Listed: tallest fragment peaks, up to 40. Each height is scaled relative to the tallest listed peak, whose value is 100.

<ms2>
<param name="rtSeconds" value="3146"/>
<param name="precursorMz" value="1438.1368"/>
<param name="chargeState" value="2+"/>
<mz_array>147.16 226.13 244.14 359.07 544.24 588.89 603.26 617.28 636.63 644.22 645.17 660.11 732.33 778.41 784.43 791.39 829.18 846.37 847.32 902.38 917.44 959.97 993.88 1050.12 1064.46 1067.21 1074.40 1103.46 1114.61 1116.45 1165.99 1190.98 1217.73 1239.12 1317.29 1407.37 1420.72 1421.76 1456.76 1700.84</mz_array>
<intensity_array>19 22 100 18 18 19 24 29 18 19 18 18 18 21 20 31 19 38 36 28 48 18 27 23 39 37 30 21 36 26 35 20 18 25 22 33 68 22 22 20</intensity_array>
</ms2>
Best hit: SGSDDVTNAGYSAANSNSIFANSTNADPK
Confidence: strong
Other contenders: none
Formula: C117H179N35O50 | Precursor error: +1.8 ppm | Matched intensity: 35% | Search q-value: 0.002 | Observed mass: 2874.259 Da | Residues the ladder does not order: S1-Y11, S12-I19, S23-T24, N25-A26
What each peak is: 147.16 -> y1 | 226.13 -> y2-H2O | 244.14 -> y2 | 359.07 -> y3 | 544.24 -> y5 | 644.22 -> b7-H2O | 732.33 -> y7 | 829.18 -> b9-H2O | 846.37 -> y8 | 917.44 -> y9 | 1064.46 -> y10 | 1067.21 -> b11

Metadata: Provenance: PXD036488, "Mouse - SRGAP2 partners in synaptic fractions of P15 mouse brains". The sample comes from Mus musculus. Recorded for this sample: strain: Swiss; material: brain synaptic membrane fraction; time: postnatal day 15; extract: co-immunoprecipitation, on-bead tryptic digest. Digestion enzyme: trypsin. Measured on Orbitrap Fusion (HCD). The fragment scans are low resolution (about ±0.5 m/z).